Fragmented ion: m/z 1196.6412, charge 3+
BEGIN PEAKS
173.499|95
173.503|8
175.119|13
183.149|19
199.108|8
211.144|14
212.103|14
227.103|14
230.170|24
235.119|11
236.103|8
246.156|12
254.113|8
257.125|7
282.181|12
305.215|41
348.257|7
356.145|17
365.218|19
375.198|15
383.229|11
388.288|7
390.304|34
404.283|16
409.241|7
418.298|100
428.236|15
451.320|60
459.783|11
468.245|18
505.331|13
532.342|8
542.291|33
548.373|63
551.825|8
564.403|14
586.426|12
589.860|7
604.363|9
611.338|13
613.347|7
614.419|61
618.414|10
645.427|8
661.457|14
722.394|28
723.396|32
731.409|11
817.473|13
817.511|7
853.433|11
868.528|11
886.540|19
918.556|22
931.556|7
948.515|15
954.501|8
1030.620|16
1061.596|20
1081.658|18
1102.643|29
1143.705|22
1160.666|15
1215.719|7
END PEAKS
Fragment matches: {"451.320": "y1", "305.215": "tag ion", "1102.643": "y7", "918.556": "y5", "1061.596": "b7", "948.515": "b6", "1160.666": "b8", "564.403": "y2", "817.473": "b5", "459.783": "y5(2+)", "532.342": "b2", "551.825": "y7(2+)", "645.427": "b3", "1215.719": "y8"}
Match: [TMTpro]-NILGDMLVTQALDSQNPEELPSPEQLK[TMTpro]
Confidence in the match: 90%
Lower-ranked matches: none
Modified residues: a TMTpro tag on the N-terminus and a TMTpro tag on K27
Mass error: -0.9 ppm
Matched intensity: 22%
Backbone bonds with an ion: 11 of 26
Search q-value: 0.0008
Species: Rattus norvegicus

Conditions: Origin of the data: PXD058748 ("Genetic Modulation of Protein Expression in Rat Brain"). The specimen is from Rattus norvegicus. Sample details: material: whole brain. The digestion used trypsin. These are HCD spectra acquired on Orbitrap Fusion.